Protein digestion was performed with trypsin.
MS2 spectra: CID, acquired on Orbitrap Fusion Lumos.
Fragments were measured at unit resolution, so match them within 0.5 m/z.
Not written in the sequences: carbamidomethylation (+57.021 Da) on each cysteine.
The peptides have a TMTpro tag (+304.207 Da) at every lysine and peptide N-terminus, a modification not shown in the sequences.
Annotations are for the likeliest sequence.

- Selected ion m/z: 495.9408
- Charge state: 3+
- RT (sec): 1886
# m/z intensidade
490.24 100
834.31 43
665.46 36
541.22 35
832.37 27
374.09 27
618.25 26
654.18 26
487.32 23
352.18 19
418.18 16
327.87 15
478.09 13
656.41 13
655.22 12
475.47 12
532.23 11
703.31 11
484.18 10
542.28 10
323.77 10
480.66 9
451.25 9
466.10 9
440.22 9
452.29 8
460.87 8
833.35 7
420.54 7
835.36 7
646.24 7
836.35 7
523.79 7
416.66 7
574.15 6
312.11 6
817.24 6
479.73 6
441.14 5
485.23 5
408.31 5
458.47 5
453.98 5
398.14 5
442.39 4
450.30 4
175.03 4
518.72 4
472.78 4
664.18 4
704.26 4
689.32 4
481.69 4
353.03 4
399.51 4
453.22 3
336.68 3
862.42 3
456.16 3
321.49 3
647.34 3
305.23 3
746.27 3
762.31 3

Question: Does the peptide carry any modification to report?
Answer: No, none to report.

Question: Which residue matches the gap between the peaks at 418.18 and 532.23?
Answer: The step is 114.05; asparagine (N) has residue mass 114.04 and matches it.

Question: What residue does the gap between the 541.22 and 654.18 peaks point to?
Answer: A gap of 112.96 fits leucine or isoleucine (L/I), residue mass 113.08.

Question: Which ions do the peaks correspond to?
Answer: 490.24 [parent-H2O³⁺], 541.22 [y4], 832.37 [b5], 618.25 [a3], 654.18 [y5], 352.18 [b4²⁺], 418.18 [b1], 327.87 [y5²⁺], 478.09 [y8²⁺], 656.41 [b9²⁺], 655.22 [y5 M+1], 532.23 [b2], 703.31 [b4], 542.28 [y4 M+1], 323.77 [b3²⁺], 440.22 [y3], 833.35 [b5 M+1], 646.24 [b3], 523.79 [b7²⁺], 416.66 [b5²⁺], 312.11 [y2], 175.03 [y1], 704.26 [b4 M+1], 647.34 [b3 M+1]

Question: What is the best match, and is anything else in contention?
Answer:
- LNNGEITQHR | high

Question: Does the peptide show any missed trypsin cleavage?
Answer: Missed sites: 0.

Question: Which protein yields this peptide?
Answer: C4b-binding protein alpha chain (C4BPA, P04003), residues 370 to 379.

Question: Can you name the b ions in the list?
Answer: b1, b2, b3, b4, b5, b7 and b9.

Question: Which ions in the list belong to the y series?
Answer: y1, y2, y3, y4, y5 and y8.